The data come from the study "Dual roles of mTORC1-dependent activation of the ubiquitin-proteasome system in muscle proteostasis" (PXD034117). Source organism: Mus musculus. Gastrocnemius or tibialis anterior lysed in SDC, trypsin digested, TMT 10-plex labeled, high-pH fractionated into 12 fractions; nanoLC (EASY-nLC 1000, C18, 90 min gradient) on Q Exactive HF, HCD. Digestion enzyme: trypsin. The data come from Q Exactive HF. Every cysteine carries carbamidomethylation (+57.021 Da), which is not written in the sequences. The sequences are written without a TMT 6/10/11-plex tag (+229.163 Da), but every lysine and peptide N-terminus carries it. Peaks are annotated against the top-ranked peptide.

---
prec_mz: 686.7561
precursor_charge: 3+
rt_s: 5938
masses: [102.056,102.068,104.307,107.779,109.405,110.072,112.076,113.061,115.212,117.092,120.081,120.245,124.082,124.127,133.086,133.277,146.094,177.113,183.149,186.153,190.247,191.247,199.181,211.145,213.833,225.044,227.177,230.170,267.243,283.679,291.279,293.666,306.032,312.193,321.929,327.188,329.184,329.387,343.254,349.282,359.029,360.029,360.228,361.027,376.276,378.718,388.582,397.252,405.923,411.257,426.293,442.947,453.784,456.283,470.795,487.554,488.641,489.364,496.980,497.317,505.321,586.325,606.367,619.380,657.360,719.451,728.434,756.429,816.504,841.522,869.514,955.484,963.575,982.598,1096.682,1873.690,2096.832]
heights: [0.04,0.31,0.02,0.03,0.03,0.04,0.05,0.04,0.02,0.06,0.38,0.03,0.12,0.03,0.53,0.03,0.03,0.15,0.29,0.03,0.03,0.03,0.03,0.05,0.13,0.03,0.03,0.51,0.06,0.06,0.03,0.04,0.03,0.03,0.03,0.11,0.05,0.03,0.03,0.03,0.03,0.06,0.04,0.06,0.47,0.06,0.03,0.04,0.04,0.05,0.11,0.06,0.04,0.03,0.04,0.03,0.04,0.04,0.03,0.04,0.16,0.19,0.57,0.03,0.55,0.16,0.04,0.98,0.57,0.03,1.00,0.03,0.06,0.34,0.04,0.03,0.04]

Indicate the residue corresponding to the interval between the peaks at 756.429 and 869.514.
Spacing 113.085 -> leucine or isoleucine (L/I), residue mass 113.084.

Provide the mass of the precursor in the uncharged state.
Using (m/z − 1.00728) × 3, the mass is 2057.246 Da.

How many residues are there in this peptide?
Residues: 14.

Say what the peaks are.
102.06 → immonium E
120.08 → immonium F
183.15 → int. PI-CO
199.18 → int. LL-CO
211.15 → int. PI
227.18 → int. LL
230.17 → cleaved tag
312.19 → int. PIT
360.23 → y4^2+
376.28 → y1
426.29 → b2
505.32 → y2
586.33 → b3
606.37 → y3
657.36 → b4
719.45 → y4
728.43 → a5
756.43 → b5
816.50 → y5
841.52 → a6
869.51 → b6
963.58 → y6
982.60 → b7

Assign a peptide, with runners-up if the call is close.
- PVCAVLLLFPITEK	99%

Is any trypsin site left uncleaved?
Count: 0.

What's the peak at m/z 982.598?
m/z 982.598 is identified as b7, representing the first 7 residues (PVCAVLL), charge 1+.

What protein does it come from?
Ubiquitin carboxyl-terminal hydrolase isozyme L3 (Uchl3, Q9JKB1), residues 48 to 61 (other genes whose proteins hold it: 1).